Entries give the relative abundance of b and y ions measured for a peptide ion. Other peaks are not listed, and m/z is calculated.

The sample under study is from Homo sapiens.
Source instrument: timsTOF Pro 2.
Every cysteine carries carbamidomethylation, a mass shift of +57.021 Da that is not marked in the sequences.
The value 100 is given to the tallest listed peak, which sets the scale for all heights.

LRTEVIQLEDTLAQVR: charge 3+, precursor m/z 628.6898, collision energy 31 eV
274.187   53 y2;
402.246   46 y3;
420.751   75 b7++;
473.283   100 y4;
500.283   15 b4;
586.367   79 y5;
599.327   90 b10++;
599.351   49 b5;
687.415   37 y6;
712.435   50 b6;
802.442   69 y7;
840.494   35 b7;
855.475   49 b15++;
931.484   31 y8;
953.578   18 b8;
1044.568   60 y9;
1082.620   53 b9;
1197.647   15 b10

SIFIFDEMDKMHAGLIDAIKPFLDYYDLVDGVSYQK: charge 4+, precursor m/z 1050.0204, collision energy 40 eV
348.192   12 b3;
438.235   27 y3;
461.276   12 b4;
504.772   48 y9++;
525.267   34 y4;
624.335   36 y5;
643.817   62 y11++;
681.357   85 y6;
747.841   59 b12++;
796.384   41 y7;
852.414   59 b7;
868.413   12 b15++;
895.452   59 y8;
982.468   24 b17++;
1017.987   13 b18++;
1025.512   100 y17++;
1074.529   71 b19++;
1117.573   59 y19++;
1123.563   26 y10;
1138.576   70 b20++;
1175.086   12 y20++;
1231.628   91 y21++;
1286.626   33 y11;
1316.681   13 y23++;
1317.179   36 b23++;
1352.199   12 y24++;
1374.692   29 b24++

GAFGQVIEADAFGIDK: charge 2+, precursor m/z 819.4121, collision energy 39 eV
262.140   25 y2;
276.134   20 b3;
333.156   76 b4;
432.245   48 y4;
461.214   32 b5;
560.283   58 b6;
579.314   28 y5;
650.351   42 y6;
673.367   26 b7;
765.378   18 y7;
802.409   18 b8;
836.415   35 y8;
873.446   8 b9;
965.457   32 y9;
988.473   8 b10;
1078.542   100 y10;
1177.610   8 y11;
1362.690   17 y13

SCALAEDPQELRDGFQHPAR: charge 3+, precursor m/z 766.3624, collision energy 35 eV
248.070   53 b2;
319.107   93 b3;
406.712   21 y7++;
432.191   60 b4;
480.268   19 y4;
503.228   32 b5;
598.818   16 y10++;
632.271   7 b6;
663.339   33 y11++;
747.298   16 b7;
775.895   100 y13++;
812.416   19 y7;
833.408   17 y14++;
845.380   26 b15++;
897.930   72 y15++;
927.443   15 y8;
933.448   40 y16++;
989.990   69 y17++;
1025.509   74 y18++;
1689.754   7 b15

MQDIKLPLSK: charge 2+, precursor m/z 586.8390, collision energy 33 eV
234.145   100 y2;
347.229   26 y3;
375.133   76 b3;
444.282   83 y4;
488.217   37 b4;
557.366   71 y5;
616.312   30 b5;
685.461   13 y6;
729.396   51 b6;
798.545   37 y7;
1041.630   39 y9

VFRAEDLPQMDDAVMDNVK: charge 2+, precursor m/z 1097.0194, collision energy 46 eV
360.224   49 y3;
403.245   57 b3;
603.325   14 b5;
606.292   16 y5;
705.360   80 y6;
718.352   58 b6;
776.397   33 y7;
831.436   100 b7;
928.489   36 b8;
1137.491   16 y10;
1187.588   42 b10;
1302.615   30 b11;
1362.603   14 y12;
1475.687   14 y13